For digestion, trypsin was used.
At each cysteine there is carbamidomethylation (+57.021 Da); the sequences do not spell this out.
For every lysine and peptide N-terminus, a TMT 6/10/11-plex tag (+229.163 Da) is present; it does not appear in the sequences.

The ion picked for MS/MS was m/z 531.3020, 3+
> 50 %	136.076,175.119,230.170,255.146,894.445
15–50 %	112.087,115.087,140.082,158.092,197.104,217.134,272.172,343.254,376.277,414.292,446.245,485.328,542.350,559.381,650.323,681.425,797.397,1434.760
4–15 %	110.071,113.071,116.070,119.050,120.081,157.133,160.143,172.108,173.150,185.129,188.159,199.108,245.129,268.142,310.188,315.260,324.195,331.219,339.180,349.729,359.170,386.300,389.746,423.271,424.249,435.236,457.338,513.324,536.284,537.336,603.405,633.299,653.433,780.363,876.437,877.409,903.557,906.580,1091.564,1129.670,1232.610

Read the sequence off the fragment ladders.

The precursor's neutral mass is 1590.884 Da, given m/z 531.3020 and charge 3+.

We read the y series from the C-terminus, starting from water plus a proton (19.018):
y1 175.119: +156.101 = R
y2 272.172: +97.053 = P
y3 435.236: +163.064 = Y
y4 536.284: +101.048 = T
y5 650.323: +114.039 = N
y6 797.397: +147.074 = F
y7 894.445: +97.048 = P
Going from the last y ion to the whole peptide (MH+): 697.45 = a stretch that the mass alone does not identify

b ladder from the N-terminus, baseline proton = 1.007:
b1 343.254: +342.247 = L/I with the terminal +229.16
b2 414.292: +71.038 = A
b3 485.328: +71.036 = A
b4 542.350: +57.022 = G

From b 542.350, y 894.445 and the neutral mass: 156.10 = R

LAAGRPFNTYPR, calculated mass 1590.883 Da, is the peptide that was matched. The ladders do not distinguish L from I.

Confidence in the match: near certain
Annotation:
112.087	imm(R-NH3)
120.081	imm(F)
136.076	imm(Y)
158.092	y1-NH3
175.119	y1
217.134	int(PF-CO)
230.170	intact tag
245.129	int(PF)
255.146	y2-NH3
272.172	y2
315.260	a1
343.254	b1
349.729	b5^2
359.170	int(PFN)
386.300	a2
389.746	b6-NH3^2
414.292	b2
435.236	y3
457.338	a3
485.328	b3
536.284	y4
542.350	b4
633.299	y5-NH3
650.323	y5
681.425	b5-NH3
780.363	y6-NH3
797.397	y6
876.437	y7-H2O
894.445	y7
1232.610	y11-NH3